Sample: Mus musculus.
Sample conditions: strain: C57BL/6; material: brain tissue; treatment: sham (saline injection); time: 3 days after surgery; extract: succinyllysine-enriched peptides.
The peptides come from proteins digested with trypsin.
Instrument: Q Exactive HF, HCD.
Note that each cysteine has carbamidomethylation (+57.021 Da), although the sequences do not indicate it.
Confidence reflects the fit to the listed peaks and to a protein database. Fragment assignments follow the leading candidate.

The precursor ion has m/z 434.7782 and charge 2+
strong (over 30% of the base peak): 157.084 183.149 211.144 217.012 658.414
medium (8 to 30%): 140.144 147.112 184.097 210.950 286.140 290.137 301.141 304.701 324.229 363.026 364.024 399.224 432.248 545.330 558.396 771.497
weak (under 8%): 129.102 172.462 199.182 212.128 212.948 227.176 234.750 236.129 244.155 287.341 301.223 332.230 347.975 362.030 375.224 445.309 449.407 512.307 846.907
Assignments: 147.112 = y1, 375.224 = y2, 432.248 = y3, 545.330 = y4, 658.414 = y5, 771.497 = y6, 211.144 = b2, 324.229 = b3, 129.102 = y1-H2O, 183.149 = a2, 199.182 = internal LL-CO, 227.176 = internal LL, 286.140 = internal GK(succ), 399.224 = internal LGK(succ), 512.307 = internal LLGK(succ)
Best match: PLLLGK(succ)K
Chance of being right: 90%
Elemental formula: C41H73N9O11
Monoisotopic mass: 867.5430 Da
Cleavages seen: 6 of 6
Protein: Malate dehydrogenase, mitochondrial (Mdh2, P08249)
Taxon: Mus musculus
Precursor neutral mass: 867.542 Da
Termini: one end was not made by the enzyme
Residues the ladder does not order: none